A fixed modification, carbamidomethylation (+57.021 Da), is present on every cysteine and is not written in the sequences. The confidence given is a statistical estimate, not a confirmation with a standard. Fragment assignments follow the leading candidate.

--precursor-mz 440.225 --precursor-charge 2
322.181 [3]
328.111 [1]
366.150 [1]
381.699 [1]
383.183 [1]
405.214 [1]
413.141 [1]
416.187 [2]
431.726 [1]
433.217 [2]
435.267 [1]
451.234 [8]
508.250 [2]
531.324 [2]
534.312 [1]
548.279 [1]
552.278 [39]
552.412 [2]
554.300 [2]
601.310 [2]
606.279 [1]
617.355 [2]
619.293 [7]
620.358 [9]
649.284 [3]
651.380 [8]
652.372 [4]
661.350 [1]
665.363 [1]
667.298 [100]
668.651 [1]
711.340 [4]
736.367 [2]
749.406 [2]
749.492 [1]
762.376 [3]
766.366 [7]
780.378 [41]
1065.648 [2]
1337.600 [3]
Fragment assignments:
| m/z | ion |
|---|---|
| 322.18 | y2 +FR |
| 451.23 | y3 +E |
| 552.28 | y4 +T |
| 667.30 | y5 +D |
| 780.38 | y6 +L |
| 433.22 | y3-H2O |
| 649.28 | y5-H2O |
| 762.38 | y6-H2O |
| 381.70 | y6-H2O²⁺ |
| 431.73 | precursor-NH3²⁺ |
Top candidate: VLDTEFR
Est. probability: 0.99
Chemical formula: C39H62N10O13
Matched intensity: 72%
Backbone bonds with an ion: 5 of 6
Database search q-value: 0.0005
Protein match: ABC transporter domain-containing protein (PDIGIT_LOCUS9044, A0A9W4UGV4)
Location: 439-445
Species: Periconia digitata
Neutral mass: 878.435 Da

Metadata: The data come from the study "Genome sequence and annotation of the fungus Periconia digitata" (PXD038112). Species: Periconia digitata. Recorded for this sample: strain: Y3 (CNCM I-4278); material: mycelium. The peptides result from digestion with trypsin. The instrument used was timsTOF Pro.